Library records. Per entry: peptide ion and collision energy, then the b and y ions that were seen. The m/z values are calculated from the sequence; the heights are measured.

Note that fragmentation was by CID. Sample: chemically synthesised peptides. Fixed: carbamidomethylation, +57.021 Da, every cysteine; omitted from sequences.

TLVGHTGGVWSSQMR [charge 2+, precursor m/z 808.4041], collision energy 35
306.159 / 2% y_2
314.207 / 1% b_3
362.193 / 1% b_8++
371.229 / 1% b_4
434.218 / 4% y_3
504.240 / 1% y_9++
508.288 / 17% b_5
521.250 / 12% y_4
548.283 / 1% b_11++
554.764 / 1% y_10++
608.282 / 32% y_5
609.336 / 32% b_6
623.293 / 34% y_11++
651.804 / 49% y_12++
666.357 / 8% b_7
701.338 / 76% y_13++
721.348 / 1% b_14++
723.378 / 7% b_8
757.880 / 8% y_14++
794.361 / 57% y_6
822.447 / 17% b_9
893.430 / 11% y_7
950.451 / 24% y_8
1007.473 / 100% y_9
1008.526 / 44% b_10
1095.558 / 7% b_11
1108.520 / 100% y_10
1182.590 / 2% b_12
1245.579 / 11% y_11
1302.601 / 25% y_12
1310.649 / 3% b_13
1401.669 / 6% y_13
1441.689 / 7% b_14

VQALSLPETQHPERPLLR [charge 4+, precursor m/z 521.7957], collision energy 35
175.119 / 1% y_1
201.147 / 1% y_3++
218.818 / 1% y_5+++
228.134 / 23% b_2
261.833 / 1% y_6+++
288.203 / 1% y_2
294.184 / 1% y_7+++
299.171 / 10% b_3
327.724 / 1% y_5++
392.245 / 1% y_6++
401.287 / 1% y_3
412.255 / 5% b_4
416.239 / 2% y_10+++
440.772 / 5% y_7++
459.253 / 1% y_11+++
491.604 / 93% y_12+++
498.340 / 2% y_4
499.287 / 4% b_5
509.301 / 6% y_8++
529.298 / 16% y_13+++
529.614 / 16% b_14+++
561.965 / 1% b_15+++
573.331 / 2% y_9++
599.660 / 1% b_16+++
602.820 / 2% b_11++
612.372 / 6% b_6
623.854 / 10% y_10++
637.355 / 1% b_17+++
651.346 / 1% b_12++
654.441 / 1% y_5
662.369 / 9% y_17+++
688.376 / 5% y_11++
709.424 / 2% b_7
715.867 / 1% b_13++
736.902 / 100% y_12++
783.484 / 1% y_6
793.444 / 4% y_13++
793.918 / 4% b_14++
836.960 / 27% y_14++
842.444 / 1% b_15++
880.536 / 1% y_7
939.515 / 1% b_9
955.528 / 1% b_17++
1067.573 / 1% b_10
1204.632 / 1% b_11

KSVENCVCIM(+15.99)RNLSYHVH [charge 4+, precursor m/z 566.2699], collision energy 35
158.105 / 1% b_3++
185.761 / 1% y_4+++
196.606 / 1% y_3++
214.771 / 1% y_5+++
216.134 / 1% b_2
252.466 / 1% y_6+++
255.145 / 1% y_2
278.137 / 1% y_4++
279.648 / 2% b_5++
290.480 / 1% y_7+++
315.203 / 2% b_3
321.653 / 1% y_5++
342.514 / 1% y_8+++
359.663 / 9% b_6++
378.195 / 1% y_6++
391.526 / 1% y_9+++
392.204 / 2% y_3
409.197 / 3% b_7++
429.221 / 2% y_10+++
435.217 / 1% y_7++
444.245 / 3% b_4
465.218 / 1% b_11+++
482.564 / 10% y_11+++
489.213 / 2% b_8++
503.232 / 2% b_12+++
513.267 / 2% y_8++
515.587 / 4% y_12+++
540.927 / 11% b_13+++
555.267 / 12% y_4
558.288 / 5% b_5
569.937 / 1% b_14+++
586.785 / 9% y_9++
606.945 / 3% y_14+++
619.272 / 1% b_10++
624.292 / 1% b_15+++
642.299 / 11% y_5
643.327 / 24% y_10++
649.959 / 1% y_15+++
669.978 / 2% b_16+++
682.982 / 4% y_16+++
697.323 / 2% b_11++
711.992 / 11% y_17+++
718.319 / 16% b_6
723.342 / 100% y_11++
754.344 / 11% b_12++
755.383 / 5% y_6
772.877 / 10% y_12++
810.886 / 5% b_13++
817.387 / 5% b_7
852.892 / 1% y_13++
854.402 / 2% b_14++
869.426 / 1% y_7
909.913 / 1% y_14++
935.934 / 1% b_15++
974.435 / 2% y_15++
977.418 / 2% b_8
1004.464 / 1% b_16++
1025.528 / 1% y_8
1067.485 / 1% y_17++
1090.502 / 1% b_9
1172.563 / 1% y_9
1237.537 / 1% b_10
1285.647 / 1% y_10
1445.678 / 1% y_11

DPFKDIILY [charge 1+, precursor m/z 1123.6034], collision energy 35
360.155 / 3% b_3
408.249 / 1% y_3
488.250 / 11% b_4
521.333 / 1% y_4
603.277 / 7% b_5
636.360 / 1% y_5
716.361 / 28% b_6
764.455 / 7% y_6
829.445 / 65% b_7
911.524 / 6% y_7
942.529 / 100% b_8
1008.576 / 57% y_8

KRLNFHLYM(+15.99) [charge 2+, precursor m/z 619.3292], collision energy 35
285.203 / 1% b_2
329.117 / 20% y_2
330.203 / 2% b_5++
398.287 / 3% b_3
398.732 / 3% b_6++
442.201 / 8% y_3
455.275 / 25% b_7++
477.231 / 1% y_7++
512.330 / 4% b_4
536.806 / 100% b_8++
555.282 / 12% y_8++
579.260 / 16% y_4
659.399 / 7% b_5
726.328 / 3% y_5
796.458 / 18% b_6
840.371 / 1% y_6
909.542 / 28% b_7
953.455 / 3% y_7
1072.605 / 13% b_8
1109.556 / 1% y_8

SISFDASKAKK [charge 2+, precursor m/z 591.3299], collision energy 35
201.123 / 9% b_2
275.208 / 4% y_2
281.190 / 1% y_5++
288.155 / 6% b_3
346.245 / 8% y_3
374.222 / 4% y_7++
435.224 / 4% b_4
447.756 / 11% y_8++
454.230 / 2% b_9++
474.340 / 9% y_4
491.272 / 100% y_9++
518.277 / 7% b_10++
547.814 / 7% y_10++
550.251 / 18% b_5
561.372 / 21% y_5
621.288 / 1% b_6
632.409 / 19% y_6
708.320 / 2% b_7
747.436 / 19% y_7
836.415 / 7% b_8
894.504 / 13% y_8
907.452 / 10% b_9
981.536 / 47% y_9
1035.547 / 30% b_10